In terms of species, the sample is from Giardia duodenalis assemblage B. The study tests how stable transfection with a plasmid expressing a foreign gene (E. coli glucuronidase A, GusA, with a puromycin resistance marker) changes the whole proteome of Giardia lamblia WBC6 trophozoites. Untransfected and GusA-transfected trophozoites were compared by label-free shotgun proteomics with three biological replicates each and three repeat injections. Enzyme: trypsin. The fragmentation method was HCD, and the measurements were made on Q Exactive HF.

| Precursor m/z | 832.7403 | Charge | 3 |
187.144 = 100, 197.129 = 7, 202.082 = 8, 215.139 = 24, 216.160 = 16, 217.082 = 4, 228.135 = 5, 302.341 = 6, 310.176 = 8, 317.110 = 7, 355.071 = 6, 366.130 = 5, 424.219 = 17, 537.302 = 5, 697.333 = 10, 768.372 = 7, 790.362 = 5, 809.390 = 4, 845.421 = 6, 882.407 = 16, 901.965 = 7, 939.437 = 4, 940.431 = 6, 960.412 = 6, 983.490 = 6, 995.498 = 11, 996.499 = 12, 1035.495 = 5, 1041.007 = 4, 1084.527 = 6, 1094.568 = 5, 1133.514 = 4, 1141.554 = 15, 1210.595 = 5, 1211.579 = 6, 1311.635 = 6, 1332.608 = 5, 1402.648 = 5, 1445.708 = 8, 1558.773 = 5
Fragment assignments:
| m/z | ion |
|---|---|
| 187.144 | a2 |
| 197.129 | b2-H2O |
| 202.082 | internal-NS |
| 215.139 | b2 |
| 228.135 | internal-LN |
| 310.176 | y2 |
| 317.110 | internal-NSD |
| 366.130 | internal-SDY |
| 424.219 | y3 |
| 537.302 | y4 |
| 697.333 | y5 |
| 768.372 | y6 |
| 790.362 | b7-NH3 |
| 845.421 | y14 2+ |
| 882.407 | y7 |
| 901.965 | y15 2+ |
| 983.490 | y16 2+ |
| 995.498 | y8 |
| 996.499 | y8 isotope |
| 1041.007 | y17 2+ |
| 1084.527 | y18 2+ |
| 1094.568 | y9 |
| 1141.554 | y19 2+ |
| 1332.608 | y11 |
| 1402.648 | b12 |
| 1445.708 | y12 |
| 1558.773 | y13 |
Putative peptide: TLNSDYLMILTDVLNAC[Carbamidomethyl]INYK, carrying a sodium ion in place of a proton (+21.982 Da) at an undetermined site - 90%